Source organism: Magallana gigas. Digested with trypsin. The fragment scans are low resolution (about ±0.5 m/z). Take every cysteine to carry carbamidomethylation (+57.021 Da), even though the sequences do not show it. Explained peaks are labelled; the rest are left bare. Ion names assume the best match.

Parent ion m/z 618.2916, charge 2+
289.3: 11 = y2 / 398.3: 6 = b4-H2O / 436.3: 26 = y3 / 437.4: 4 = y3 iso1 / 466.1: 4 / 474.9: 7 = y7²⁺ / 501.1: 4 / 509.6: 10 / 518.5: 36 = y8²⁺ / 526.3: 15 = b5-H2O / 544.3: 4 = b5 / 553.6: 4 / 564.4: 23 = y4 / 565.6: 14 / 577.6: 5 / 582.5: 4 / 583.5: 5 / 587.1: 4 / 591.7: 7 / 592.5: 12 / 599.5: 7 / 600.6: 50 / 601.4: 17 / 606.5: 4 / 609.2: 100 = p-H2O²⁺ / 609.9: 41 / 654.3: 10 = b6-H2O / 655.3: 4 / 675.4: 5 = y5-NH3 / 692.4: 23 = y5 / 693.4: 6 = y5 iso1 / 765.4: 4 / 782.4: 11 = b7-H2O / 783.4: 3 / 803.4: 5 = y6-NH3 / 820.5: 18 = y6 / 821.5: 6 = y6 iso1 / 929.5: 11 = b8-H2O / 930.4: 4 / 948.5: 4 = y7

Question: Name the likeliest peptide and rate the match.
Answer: EASQQQQFNR - 0.99